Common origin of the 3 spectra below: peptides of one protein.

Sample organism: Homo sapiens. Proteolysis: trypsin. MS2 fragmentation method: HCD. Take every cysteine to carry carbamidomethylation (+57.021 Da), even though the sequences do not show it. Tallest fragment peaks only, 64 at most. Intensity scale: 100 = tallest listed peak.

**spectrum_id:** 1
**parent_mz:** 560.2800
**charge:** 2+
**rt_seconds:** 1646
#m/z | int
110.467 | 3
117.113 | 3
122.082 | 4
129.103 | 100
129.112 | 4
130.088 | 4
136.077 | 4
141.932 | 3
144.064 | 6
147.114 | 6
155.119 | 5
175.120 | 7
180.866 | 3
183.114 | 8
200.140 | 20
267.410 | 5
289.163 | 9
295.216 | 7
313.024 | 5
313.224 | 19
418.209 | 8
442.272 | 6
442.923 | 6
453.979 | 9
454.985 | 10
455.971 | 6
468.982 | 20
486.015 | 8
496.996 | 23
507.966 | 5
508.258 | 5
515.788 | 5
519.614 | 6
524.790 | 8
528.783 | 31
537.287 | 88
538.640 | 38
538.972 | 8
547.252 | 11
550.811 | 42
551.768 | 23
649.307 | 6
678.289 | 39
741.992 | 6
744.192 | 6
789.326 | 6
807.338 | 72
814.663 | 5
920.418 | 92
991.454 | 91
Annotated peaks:
920.418: y7
991.454: y8
807.338: y6
678.289: y5
551.768: p-NH3²⁺
200.140: b2
313.224: b3
547.252: y4
289.163: y2
183.114: b2-NH3
418.209: y3
175.120: y1
295.216: b3-H2O
789.326: y6-H2O
442.272: b4
Putative peptide: KAIEMEENR (0.99)

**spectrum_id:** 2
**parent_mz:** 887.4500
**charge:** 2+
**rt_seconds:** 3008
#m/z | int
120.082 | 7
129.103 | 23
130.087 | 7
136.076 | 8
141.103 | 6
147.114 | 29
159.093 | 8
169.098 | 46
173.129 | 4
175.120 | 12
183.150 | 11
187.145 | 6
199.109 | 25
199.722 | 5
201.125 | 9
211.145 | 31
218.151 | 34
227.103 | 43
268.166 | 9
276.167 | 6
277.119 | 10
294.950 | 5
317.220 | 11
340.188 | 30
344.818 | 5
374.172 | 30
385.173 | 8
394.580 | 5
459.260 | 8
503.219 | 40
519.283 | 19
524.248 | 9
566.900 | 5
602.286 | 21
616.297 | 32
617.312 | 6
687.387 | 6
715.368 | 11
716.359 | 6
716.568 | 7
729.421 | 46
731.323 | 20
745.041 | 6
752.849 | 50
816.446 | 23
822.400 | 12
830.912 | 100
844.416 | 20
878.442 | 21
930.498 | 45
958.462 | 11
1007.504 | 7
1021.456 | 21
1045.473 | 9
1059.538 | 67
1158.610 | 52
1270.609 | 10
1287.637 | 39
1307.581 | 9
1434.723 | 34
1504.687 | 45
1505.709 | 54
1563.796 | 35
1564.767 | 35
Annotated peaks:
830.912: y15²⁺
1059.538: y10
1158.610: y11
729.421: y7
930.498: y9
227.103: internal-PE
503.219: internal-PEFE
1287.637: y12
1434.723: y13
218.151: y2
616.297: b5
211.145: b2
340.188: b3
374.172: internal-PEF
147.114: y1
199.109: internal-PE-CO
816.446: y8
129.103: y1-H2O
602.286: internal-PEFEV
878.442: p-H2O²⁺
844.416: b7
519.283: y5
822.400: y15-NH3²⁺
958.462: b8
715.368: b6
183.150: a2
317.220: y3
277.119: internal-EF
1270.609: y12-NH3
201.125: y2-NH3
1045.473: b9
120.082: immonium F
130.087: y1-NH3
Putative peptide: IPEFEVENSPLSDVAK (0.90)

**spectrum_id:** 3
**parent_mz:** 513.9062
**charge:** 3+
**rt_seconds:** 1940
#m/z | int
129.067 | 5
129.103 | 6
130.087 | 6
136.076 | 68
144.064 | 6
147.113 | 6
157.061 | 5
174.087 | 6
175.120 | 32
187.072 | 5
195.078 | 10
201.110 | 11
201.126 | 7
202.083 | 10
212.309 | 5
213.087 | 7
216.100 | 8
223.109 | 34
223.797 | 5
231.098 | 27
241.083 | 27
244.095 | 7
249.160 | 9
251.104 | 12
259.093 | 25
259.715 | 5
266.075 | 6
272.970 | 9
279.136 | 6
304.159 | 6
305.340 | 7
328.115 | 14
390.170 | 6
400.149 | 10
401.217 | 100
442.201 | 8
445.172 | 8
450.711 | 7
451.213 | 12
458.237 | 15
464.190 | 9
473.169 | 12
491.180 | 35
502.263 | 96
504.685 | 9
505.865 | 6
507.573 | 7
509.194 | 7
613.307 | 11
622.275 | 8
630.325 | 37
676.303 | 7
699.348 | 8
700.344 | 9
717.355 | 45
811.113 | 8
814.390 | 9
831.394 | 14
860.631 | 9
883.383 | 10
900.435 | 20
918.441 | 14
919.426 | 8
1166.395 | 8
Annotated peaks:
401.217: y3
502.263: y4
136.076: immonium Y
717.355: y6
630.325: y5
491.180: b4-H2O
223.109: internal-SY-CO
175.120: y1
241.083: b2-H2O
231.098: a2
259.093: b2
900.435: y8-H2O
328.115: b3-H2O
918.441: y8
831.394: y7
251.104: internal-SY
201.110: y3²⁺
202.083: internal-SN
699.348: y6-H2O
622.275: b5
216.100: internal-SQ
201.126: internal-LS
450.711: y8-H2O²⁺
509.194: b4
304.159: y2
174.087: internal-SN-CO
Putative peptide: EESYLSNSQTPER (0.99)

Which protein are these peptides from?
HAUS augmin-like complex subunit 6 (HAUS6, Q7Z4H7).

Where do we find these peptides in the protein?
IPEFEVENSPLSDVAK (499-514), KAIEMEENR (598-606), EESYLSNSQTPER (849-861).

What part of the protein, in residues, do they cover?
38 out of 955 residues (4%).